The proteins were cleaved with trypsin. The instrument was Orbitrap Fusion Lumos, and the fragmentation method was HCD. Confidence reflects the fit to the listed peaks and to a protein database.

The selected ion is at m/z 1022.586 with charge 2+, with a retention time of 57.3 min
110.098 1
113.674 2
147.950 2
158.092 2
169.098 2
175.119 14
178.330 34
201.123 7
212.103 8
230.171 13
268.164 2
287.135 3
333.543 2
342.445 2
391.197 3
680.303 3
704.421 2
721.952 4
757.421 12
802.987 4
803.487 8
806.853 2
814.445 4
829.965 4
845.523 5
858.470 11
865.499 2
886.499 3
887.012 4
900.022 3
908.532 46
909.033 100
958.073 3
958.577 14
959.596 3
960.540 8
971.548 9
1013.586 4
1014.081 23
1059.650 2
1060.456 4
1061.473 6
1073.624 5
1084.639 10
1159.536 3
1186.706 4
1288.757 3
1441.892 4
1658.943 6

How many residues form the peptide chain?
A total of 16 residues.

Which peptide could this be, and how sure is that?
EVPNYK(+229.16)LITPAVVSER
Confidence: confident, 99%

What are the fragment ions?
158.092: y1-NH3, 169.098: PA internal, 175.119: y1, 201.123: a2, 212.103: PN internal, 230.171: whole tag, 268.164: PAV internal, 287.135: y2-NH3, 391.197: y3, 757.421: y7, 802.987: y12²⁺, 858.470: y8, 900.022: y14-NH3²⁺, 908.532: y14²⁺, 909.033: y14²⁺+i, 958.073: y15²⁺, 960.540: b6, 971.548: y9, 1013.586: prec-H2O²⁺, 1014.081: prec-NH3²⁺, 1073.624: b7, 1084.639: y10, 1186.706: b8, 1441.892: y11

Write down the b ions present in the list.
b6, b7 and b8.

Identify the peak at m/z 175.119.
Peak m/z 175.119 -> y1: the last residue (R), charge 1+.